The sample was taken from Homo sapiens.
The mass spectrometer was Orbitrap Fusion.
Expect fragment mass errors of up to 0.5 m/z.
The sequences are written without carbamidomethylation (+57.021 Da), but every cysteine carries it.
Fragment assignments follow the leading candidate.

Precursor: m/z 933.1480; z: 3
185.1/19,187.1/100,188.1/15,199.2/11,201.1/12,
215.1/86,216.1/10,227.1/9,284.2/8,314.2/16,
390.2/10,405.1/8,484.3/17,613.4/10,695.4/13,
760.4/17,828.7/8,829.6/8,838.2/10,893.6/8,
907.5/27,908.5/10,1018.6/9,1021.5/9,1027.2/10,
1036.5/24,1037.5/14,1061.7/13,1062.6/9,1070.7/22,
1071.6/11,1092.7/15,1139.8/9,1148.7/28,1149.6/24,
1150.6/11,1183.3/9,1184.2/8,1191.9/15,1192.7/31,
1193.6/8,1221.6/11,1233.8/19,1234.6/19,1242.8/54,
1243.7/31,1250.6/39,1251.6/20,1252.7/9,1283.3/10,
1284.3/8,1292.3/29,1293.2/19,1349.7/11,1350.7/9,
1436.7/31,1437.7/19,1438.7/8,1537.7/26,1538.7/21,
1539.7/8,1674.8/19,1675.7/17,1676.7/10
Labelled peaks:
- y(1), 185.1
- a(2), 187.1
- b(2), 215.1
- y(2), 284.2
- b(3), 314.2
- y(4), 484.3
- y(5), 613.4
- y(6), 760.4
- y(14)^2, 838.2
- y(7), 907.5
- y(7) M+1, 908.5
- y(17)^2, 1027.2
- y(8), 1036.5
- y(8) M+1, 1037.5
- y(18)-18^2, 1061.7
- y(18)^2, 1070.7
- y(20)-18^2, 1139.8
- y(20)^2 or b(21)-18^2, 1148.7
- y(9), 1149.6
- y(9) M+1, 1150.6
- y(21)-18^2, 1183.3
- y(21)^2, 1191.9
- y(22)^2, 1242.8
- y(10), 1250.6
- y(10) M+1, 1251.6
- y(23)-18^2, 1283.3
- y(23)^2, 1292.3
- y(11), 1349.7
- y(11) M+1, 1350.7
- y(12), 1436.7
- y(12) M+1, 1437.7
- y(13), 1537.7
- y(13) M+1, 1538.7
- y(14), 1674.8
- y(14) M+1, 1675.7
Possible peptides:
  TLVTSGVSSYQHTSVTLEFFETVVR(+10.01) (0.99)
PTMs: a heavy SILAC label on R25; Molecular formula: C119[13C]6H195N27[15N]4O41; Explained intensity: 70%; Backbone bonds with an ion: 18 of 24; Species: Homo sapiens; Precursor neutral mass: 2796.422 Da; Order taken from the database: T1-L2, S5-V7, S9-Q11, T22-V23